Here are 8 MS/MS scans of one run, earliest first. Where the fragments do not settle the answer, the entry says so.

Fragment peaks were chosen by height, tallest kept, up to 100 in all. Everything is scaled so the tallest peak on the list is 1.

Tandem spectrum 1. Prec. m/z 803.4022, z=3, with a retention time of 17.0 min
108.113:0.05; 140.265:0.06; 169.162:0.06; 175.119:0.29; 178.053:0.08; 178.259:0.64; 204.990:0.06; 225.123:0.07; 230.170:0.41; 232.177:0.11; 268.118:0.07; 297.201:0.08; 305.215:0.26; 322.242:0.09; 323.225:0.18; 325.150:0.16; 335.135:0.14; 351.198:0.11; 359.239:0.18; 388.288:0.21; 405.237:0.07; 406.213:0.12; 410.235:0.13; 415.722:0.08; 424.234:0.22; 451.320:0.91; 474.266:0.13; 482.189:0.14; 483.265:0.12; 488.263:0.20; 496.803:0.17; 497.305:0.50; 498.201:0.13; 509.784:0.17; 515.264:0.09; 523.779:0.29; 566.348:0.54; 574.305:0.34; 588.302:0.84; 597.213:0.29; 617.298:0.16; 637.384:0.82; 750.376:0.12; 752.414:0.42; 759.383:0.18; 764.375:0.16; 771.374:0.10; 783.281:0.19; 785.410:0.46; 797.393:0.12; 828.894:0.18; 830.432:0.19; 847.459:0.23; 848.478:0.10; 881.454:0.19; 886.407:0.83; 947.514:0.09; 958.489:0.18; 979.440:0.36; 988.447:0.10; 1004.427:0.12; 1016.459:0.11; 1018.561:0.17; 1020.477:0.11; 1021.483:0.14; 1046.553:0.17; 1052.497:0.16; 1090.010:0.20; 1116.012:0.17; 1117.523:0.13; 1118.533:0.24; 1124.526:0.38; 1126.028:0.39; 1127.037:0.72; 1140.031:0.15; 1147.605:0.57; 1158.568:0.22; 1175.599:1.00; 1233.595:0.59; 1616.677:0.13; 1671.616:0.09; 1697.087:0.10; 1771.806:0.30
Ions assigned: 451.320 y1, 566.348 y2, 637.384 y3, 752.414 y4, 881.454 y5, 1233.595 y9, 617.298 y9 2+, 847.459 b4, 424.234 b4 2+, 488.263 b5 2+, 1046.553 b6, 523.779 b6 2+, 1175.599 b7, 588.302 b7 2+, 764.375 b11 2+, 828.894 b12 2+, 1771.806 b13, 886.407 b13 2+, 979.440 b15 2+, 1118.533 y8-H2O, 351.198 b3-NH3 2+, 830.432 b4-NH3, 415.722 b4-NH3 2+, 958.489 b5-NH3, 515.264 b6-NH3 2+, 1158.568 b7-NH3, 1018.561 a6, 1147.605 a7, 797.393 precursor-H2O 3+, 482.189 int PD(-18.01)GTE, 597.213 int PD(-18.01)GTED, 305.215 cleaved tag
Rank 1: (+304.21)-QREEQAEPD(-18.01)GTEDADK(+304.21)
Certainty: low
Alternatives: (+304.21)-QREEQAEPDGT(-18.01)EDADK(+304.21) (very low)
The peaks do not settle the modification site.
Observed mass: 2407.185 Da

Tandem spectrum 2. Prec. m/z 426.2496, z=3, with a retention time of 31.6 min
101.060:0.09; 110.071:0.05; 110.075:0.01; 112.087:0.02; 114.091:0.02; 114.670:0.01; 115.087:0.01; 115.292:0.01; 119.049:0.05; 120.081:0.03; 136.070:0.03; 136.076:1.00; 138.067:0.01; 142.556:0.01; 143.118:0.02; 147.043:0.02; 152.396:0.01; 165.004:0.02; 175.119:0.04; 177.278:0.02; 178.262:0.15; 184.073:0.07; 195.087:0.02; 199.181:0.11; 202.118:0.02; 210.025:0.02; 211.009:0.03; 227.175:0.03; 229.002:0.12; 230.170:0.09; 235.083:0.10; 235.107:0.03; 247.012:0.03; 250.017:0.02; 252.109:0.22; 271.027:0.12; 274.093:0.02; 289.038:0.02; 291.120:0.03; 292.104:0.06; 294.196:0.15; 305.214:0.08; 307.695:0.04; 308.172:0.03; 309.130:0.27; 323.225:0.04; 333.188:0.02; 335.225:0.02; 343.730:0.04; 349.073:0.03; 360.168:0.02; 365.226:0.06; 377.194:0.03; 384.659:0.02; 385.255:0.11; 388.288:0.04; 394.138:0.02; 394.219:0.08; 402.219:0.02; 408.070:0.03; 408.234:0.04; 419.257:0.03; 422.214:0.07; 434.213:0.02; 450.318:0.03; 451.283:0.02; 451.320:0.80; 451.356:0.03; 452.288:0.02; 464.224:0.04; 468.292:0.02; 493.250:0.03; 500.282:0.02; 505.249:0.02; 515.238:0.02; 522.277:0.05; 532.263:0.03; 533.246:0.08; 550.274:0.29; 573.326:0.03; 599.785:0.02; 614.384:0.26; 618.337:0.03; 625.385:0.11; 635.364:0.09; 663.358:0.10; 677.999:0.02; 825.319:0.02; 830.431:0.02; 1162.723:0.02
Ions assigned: 451.320 y1, 614.384 y2, 307.695 y2 2+, 252.109 b2, 309.130 b3, 422.214 b4, 493.250 b5, 550.274 b6, 663.358 b7, 235.083 b2-NH3, 291.120 b3-H2O, 292.104 b3-NH3, 532.263 b6-H2O, 533.246 b6-NH3, 394.219 a4, 522.277 a6, 635.364 a7, 195.087 int HG, 308.172 int HGI, 110.071 imm. H, 136.076 imm. Y, 305.214 cleaved tag
Rank 1: NHGIAGLYK(+304.21)
Certainty: very high
Alternatives: -
Molecular formula: C52[13C]7H94N14[15N]2O15
Calculated mass: 1275.7260 Da
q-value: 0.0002
Observed mass: 1275.727 Da
Residues whose order the peaks leave open: N1-H2

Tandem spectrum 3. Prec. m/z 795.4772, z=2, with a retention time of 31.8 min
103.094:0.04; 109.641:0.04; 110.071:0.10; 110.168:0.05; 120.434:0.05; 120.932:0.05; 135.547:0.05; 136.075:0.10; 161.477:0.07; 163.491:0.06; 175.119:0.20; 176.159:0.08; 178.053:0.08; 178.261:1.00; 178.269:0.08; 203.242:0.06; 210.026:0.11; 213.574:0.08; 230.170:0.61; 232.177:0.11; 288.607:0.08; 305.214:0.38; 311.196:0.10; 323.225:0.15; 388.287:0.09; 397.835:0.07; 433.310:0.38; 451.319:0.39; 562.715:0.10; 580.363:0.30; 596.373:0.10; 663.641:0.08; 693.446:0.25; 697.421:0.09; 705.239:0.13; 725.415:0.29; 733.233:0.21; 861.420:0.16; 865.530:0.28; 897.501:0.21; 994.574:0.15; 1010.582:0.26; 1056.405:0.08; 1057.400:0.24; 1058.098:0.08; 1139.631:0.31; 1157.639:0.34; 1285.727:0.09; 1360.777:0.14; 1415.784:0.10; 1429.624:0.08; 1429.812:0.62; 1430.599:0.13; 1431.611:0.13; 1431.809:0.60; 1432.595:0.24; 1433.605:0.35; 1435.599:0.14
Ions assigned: 451.319 y1, 580.363 y2, 693.446 y3, 865.530 y5, 994.574 y6, 1157.639 y7, 596.373 b2, 725.415 b3, 897.501 b5, 1010.582 b6, 1139.631 b7, 433.310 y1-H2O, 697.421 a3, 136.075 imm. Y, 305.214 cleaved tag
Rank 1: K(+304.21)YEATLEK(+304.21)
Certainty: moderate
Alternatives: (+304.21)-KYEATLEK(+304.21) (very low)
The peaks do not settle the modification site.
Observed mass: 1588.940 Da

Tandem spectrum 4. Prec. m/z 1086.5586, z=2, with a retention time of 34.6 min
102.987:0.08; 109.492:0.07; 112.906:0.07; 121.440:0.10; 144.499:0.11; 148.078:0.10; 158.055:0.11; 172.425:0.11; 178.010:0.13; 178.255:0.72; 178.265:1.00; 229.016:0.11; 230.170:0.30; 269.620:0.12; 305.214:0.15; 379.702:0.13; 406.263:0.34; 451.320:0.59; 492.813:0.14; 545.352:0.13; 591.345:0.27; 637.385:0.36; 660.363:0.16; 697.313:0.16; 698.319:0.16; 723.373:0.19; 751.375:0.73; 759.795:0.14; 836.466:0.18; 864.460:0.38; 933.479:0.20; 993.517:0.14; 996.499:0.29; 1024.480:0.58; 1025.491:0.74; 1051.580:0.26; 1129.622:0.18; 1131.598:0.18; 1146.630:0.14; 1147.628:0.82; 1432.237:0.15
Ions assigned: 451.320 y1, 637.385 y3, 1147.628 y8, 406.263 b1, 591.345 b3, 751.375 b4, 864.460 b5, 1024.480 b6, 1129.622 y8-H2O, 836.466 a5, 996.499 a6, 305.214 cleaved tag, 1025.491 b6 iso1
Rank 1: (+304.21)-TGQC(+57.02)IC(+57.02)PPNTTGEK(+304.21) picked at isotope +1
Certainty: very high
Alternatives: -
Molecular formula: C78[13C]14H153N21[15N]4O30S2
Calculated mass: 2170.1008 Da
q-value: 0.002
Observed mass: 2171.103 Da (M+1 peak)
Residues whose order the peaks leave open: G2-Q3, P7-T11, G12-E13

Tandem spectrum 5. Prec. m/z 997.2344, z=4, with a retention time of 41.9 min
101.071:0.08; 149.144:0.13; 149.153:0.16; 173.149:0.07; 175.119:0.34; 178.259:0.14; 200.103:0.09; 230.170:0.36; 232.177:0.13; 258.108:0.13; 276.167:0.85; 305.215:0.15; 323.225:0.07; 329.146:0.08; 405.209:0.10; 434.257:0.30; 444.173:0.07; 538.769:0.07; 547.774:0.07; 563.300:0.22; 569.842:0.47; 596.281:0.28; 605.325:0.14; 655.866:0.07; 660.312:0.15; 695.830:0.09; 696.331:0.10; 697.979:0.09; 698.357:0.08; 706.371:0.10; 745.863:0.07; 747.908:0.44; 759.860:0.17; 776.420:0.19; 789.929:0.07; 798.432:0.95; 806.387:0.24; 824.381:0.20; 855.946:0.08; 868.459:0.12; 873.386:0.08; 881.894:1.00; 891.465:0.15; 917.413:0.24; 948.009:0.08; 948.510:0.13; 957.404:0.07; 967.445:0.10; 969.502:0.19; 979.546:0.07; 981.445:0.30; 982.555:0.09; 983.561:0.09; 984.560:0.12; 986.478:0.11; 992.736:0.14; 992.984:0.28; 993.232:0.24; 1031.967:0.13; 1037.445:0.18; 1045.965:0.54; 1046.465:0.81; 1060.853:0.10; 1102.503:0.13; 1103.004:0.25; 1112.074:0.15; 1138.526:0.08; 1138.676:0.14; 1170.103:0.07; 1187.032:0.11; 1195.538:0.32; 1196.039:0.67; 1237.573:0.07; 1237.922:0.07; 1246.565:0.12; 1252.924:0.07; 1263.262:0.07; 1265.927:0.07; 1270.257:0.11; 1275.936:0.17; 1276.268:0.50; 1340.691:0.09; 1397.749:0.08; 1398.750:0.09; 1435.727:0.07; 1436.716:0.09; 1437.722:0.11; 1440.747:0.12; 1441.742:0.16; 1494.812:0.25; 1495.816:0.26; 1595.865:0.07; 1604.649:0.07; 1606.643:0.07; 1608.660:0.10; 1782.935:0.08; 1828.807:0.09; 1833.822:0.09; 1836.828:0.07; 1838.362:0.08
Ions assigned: 175.119 y1, 276.167 y2, 405.209 y3, 605.325 y5, 706.371 y6, 1138.676 y7, 569.842 y7 2+, 655.866 y9 2+, 1397.749 y10, 1494.812 y11, 747.908 y11 2+, 1595.865 y12, 798.432 y12 2+, 855.946 y13 2+, 891.465 y14 2+, 948.009 y15 2+, 1112.074 y18 2+, 434.257 b1, 563.300 b2, 806.387 b5, 538.769 b7 2+, 596.281 b8 2+, 660.312 b9 2+, 695.830 b10 2+, 759.860 b11 2+, 824.381 b12 2+, 881.894 b13 2+, 1833.822 b14, 917.413 b14 2+, 981.445 b15 2+, 1045.965 b16 2+, 1102.503 b17 2+, 1195.538 b19 2+, 873.386 b13-NH3 2+, 1037.445 b16-NH3 2+, 1187.032 b19-NH3 2+, 992.736 precursor-NH3 4+, 200.103 int QA, 258.108 int QE, 329.146 int AQE, 444.173 int AQED, 101.071 imm. Q, 305.215 cleaved tag, 696.331 b10 2+ iso1, 948.510 y15 2+ iso1, 992.984 precursor-NH3 4+ iso1, 993.232 precursor-NH3 4+ iso2, 1046.465 b16 2+ iso1, 1103.004 b17 2+ iso1, 1196.039 b19 2+ iso1, 1398.750 y10 iso1, 1495.816 y11 iso1
Rank 1: (+304.21)-EEGGENRDQAQEDAQEIADTPSGDK(+304.21)TSLETR picked at isotope +1
Certainty: very high
Alternatives: -
Molecular formula: C149[13C]14H264N44[15N]4O67
Calculated mass: 3983.9077 Da
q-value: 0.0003
Observed mass: 3984.908 Da (M+1 peak)
Residues whose order the peaks leave open: G3-E5, N6-R7, G23-D24, S27-L28

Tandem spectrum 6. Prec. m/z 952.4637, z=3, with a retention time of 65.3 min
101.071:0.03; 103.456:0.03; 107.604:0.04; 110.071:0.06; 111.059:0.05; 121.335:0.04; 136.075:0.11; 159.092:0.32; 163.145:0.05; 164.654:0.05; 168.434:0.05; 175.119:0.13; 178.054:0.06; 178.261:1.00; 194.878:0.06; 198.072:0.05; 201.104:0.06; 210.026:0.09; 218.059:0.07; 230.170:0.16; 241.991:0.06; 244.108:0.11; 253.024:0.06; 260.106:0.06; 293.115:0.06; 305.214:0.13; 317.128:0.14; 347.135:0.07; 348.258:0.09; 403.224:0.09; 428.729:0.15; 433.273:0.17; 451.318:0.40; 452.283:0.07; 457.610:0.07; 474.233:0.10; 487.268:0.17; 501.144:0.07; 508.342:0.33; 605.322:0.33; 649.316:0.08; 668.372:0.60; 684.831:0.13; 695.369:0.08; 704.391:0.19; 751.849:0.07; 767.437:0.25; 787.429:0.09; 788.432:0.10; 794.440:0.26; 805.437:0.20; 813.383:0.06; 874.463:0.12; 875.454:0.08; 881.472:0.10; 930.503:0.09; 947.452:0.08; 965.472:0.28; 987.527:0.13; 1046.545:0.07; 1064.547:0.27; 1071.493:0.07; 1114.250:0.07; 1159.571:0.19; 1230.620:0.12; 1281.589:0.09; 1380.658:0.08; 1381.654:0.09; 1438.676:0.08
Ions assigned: 451.318 y1, 508.342 y2, 668.372 y3, 767.437 y4, 930.503 y5, 987.527 y6, 1159.571 y8, 1230.620 y9, 433.273 b1, 605.322 b3, 704.391 b4, 805.437 b5, 965.472 b6, 1064.547 b7, 1281.589 b9, 1380.658 b10, 787.429 b5-H2O, 947.452 b6-H2O, 218.059 int C(+57.02)G, 244.108 int GW, 260.106 int C(+57.02)V, 317.128 int VC(+57.02)G, 101.071 imm. Q, 136.075 imm. Y, 159.092 imm. W, 305.214 cleaved tag, 788.432 b5-H2O iso1, 1381.654 b10 iso1
Rank 1: (+304.21)-QGDVTC(+57.02)VC(+57.02)GVGWAGDGYVC(+57.02)GK(+304.21) picked at isotope +2
Certainty: very high
Alternatives: -
Molecular formula: C109[13C]14H191N29[15N]4O38S3
Calculated mass: 2852.3541 Da
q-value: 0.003
Observed mass: 2854.369 Da (M+2 peak)
Residues whose order the peaks leave open: G2-D3, C8-G9, G11-W12, G14-D15

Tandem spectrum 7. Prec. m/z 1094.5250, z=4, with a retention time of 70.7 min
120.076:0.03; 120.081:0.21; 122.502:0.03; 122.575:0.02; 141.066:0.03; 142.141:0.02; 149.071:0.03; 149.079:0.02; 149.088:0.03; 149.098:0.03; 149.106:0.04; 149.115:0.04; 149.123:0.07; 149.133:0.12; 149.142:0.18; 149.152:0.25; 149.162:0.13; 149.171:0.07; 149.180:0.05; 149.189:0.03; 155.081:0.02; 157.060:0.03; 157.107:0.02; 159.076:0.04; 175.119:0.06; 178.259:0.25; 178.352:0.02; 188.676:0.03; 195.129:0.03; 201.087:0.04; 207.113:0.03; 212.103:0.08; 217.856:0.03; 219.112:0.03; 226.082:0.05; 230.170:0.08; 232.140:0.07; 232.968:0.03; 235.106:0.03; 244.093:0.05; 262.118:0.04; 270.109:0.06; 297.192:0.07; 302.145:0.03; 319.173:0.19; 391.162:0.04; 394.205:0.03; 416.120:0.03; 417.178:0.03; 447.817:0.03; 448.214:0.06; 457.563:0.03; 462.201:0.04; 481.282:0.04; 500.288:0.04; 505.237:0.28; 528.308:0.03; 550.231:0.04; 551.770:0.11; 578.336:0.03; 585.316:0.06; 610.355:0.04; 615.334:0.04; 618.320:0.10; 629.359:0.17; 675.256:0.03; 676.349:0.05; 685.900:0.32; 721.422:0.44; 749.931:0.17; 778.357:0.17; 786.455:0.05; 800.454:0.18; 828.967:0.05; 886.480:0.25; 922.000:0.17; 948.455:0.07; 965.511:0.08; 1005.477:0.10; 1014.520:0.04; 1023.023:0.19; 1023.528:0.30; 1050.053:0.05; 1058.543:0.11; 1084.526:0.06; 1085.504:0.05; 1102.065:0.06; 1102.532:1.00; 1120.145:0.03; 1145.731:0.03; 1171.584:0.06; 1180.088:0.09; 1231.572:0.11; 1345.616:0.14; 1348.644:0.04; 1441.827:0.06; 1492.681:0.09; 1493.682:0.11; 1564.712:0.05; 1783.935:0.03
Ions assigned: 175.119 y1, 232.140 y2, 319.173 y3, 448.214 y4, 505.237 y5, 618.320 y6, 778.357 y7, 948.455 y9, 1005.477 y10, 1102.532 y11, 551.770 y11 2+, 1231.572 y12, 1345.616 y13, 1492.681 y14, 528.308 b4 2+, 629.359 b6 2+, 685.900 b7 2+, 1441.827 b8, 721.422 b8 2+, 749.931 b9 2+, 800.454 b10 2+, 828.967 b11 2+, 886.480 b12 2+, 922.000 b13 2+, 965.511 b14 2+, 1023.023 b15 2+, 1058.543 b16 2+, 1102.065 b17 2+, 157.107 y1-H2O, 302.145 y3-NH3, 1084.526 y11-H2O, 1085.504 y11-NH3, 1014.520 b15-NH3 2+, 1180.088 b19-H2O 2+, 141.066 int GT-H2O, 155.081 int PG, 159.076 int GT, 201.087 int AE, 207.113 int SF-CO, 212.103 int PGG, 219.112 int FA, 226.082 int NE-H2O, 235.106 int SF, 244.093 int NE, 262.118 int FN, 391.162 int FNE, 462.201 int AFNE, 120.081 imm. F, 1023.528 b15 2+ iso1, 1493.682 y14 iso1
Rank 1: (+304.21)-TK(+304.21)GC(+57.02)TTLAGTGDASDASSSFAESAFNEPGGLC(+57.02)IGESGR picked at isotope +1
Certainty: very high
Alternatives: -
Molecular formula: C169[13C]14H291N47[15N]4O68S2
Calculated mass: 4373.0673 Da
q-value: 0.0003
Observed mass: 4374.071 Da (M+1 peak)
Residues whose order the peaks leave open: T1-C4, S18-A24, G30-L31

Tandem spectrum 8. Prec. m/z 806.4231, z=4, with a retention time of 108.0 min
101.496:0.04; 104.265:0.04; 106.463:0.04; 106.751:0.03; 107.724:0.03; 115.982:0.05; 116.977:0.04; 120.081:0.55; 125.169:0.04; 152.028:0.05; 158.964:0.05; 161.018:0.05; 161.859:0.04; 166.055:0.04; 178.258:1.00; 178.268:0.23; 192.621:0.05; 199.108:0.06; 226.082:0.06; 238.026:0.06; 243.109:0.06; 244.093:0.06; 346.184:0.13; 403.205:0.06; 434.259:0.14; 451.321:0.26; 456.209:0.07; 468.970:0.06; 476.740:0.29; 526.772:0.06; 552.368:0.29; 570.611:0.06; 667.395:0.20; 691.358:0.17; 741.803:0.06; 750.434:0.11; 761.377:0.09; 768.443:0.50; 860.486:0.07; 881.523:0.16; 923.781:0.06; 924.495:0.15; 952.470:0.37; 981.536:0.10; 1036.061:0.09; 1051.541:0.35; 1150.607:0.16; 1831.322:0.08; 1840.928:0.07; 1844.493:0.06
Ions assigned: 451.321 y1, 552.368 y2, 667.395 y3, 768.443 y4, 881.523 y5, 434.259 b1, 691.358 b3, 952.470 b5, 1051.541 b6, 1150.607 b7, 750.434 y4-H2O, 226.082 int NE-H2O, 243.109 int QN, 244.093 int NE, 120.081 imm. F
Rank 1: (+304.21)-EEQNFVVQNEINNMSFLITDTK(+304.21) picked at isotope +1
Certainty: high
Alternatives: -
Molecular formula: C129[13C]14H227N31[15N]4O46S
Calculated mass: 3220.6571 Da
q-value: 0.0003
Observed mass: 3221.663 Da (M+1 peak)
Residues whose order the peaks leave open: E2-Q3, N4-F5, Q8-L17

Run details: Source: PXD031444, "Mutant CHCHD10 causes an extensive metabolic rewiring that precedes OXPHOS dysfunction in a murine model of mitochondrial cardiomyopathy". Sample species: Mus musculus. The sample: material: heart. Proteins were proteolysed with trypsin. The spectra come from Orbitrap Fusion Lumos, and fragmentation was by HCD.